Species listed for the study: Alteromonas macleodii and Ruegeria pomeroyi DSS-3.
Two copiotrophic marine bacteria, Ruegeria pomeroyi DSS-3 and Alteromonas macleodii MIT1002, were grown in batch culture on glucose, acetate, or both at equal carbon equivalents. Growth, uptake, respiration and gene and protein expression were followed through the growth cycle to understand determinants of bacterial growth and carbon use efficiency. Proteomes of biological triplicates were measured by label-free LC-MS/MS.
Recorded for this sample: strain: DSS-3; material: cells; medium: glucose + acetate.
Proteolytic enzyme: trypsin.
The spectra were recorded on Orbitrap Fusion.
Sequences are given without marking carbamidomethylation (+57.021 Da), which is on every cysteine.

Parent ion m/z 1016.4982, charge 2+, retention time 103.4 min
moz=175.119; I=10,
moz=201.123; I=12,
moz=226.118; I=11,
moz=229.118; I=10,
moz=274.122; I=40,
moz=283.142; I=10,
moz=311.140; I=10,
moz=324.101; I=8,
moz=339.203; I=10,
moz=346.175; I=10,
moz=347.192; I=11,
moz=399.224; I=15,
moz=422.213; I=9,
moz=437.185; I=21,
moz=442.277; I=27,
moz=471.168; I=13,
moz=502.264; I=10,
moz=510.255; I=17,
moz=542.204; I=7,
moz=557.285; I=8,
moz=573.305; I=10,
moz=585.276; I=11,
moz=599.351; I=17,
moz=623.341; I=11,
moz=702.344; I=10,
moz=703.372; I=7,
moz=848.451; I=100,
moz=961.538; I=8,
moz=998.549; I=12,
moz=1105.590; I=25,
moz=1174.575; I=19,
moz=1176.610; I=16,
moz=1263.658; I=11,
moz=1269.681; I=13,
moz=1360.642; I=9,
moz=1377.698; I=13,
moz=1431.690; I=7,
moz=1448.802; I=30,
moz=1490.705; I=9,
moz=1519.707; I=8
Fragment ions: 347.192 (y3 +AEK) | 510.255 (y4 +Y) | 623.341 (y5 +L) | 848.451 (y8 +PGA) | 961.538 (y9 +I) | 1105.590 (y11 +GS) | 1263.658 (y13 +SA) | 1377.698 (y14 +N) | 274.122 (b2 +LC) | 437.185 (b3 +Y) | 201.123 (int. SI) | 226.118 (int. PGA) | 283.142 (int. YF-CO) | 311.140 (int. YF) | 324.101 (int. CY) | 339.203 (int. IPGA) | 471.168 (int. CYF) | 502.264 (int. PGALY) | 542.204 (int. CYFA) | 573.305 (int. PGALYA)
Putative peptide: LCYFANSAGSIPGALYAEK
ID confidence: 0.99
Other contenders: none in contention
Modified residues: only the fixed ones
Chemical formula: C92H138N22O28S
Calculated mass: 2030.9772 Da
Mass error: +2.3 ppm
Intensity explained: 58%
Cleavages seen: 10 of 18
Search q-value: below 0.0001
Source protein: Taurine--pyruvate aminotransferase (tpa, Q5LVM7)
Location: 86-104
Organism: Ruegeria pomeroyi
Observed mass: 2030.982 Da
Order taken from the database: L1-C2, F4-A5, S7-A8, G9-S10, P12-A14, A17-K19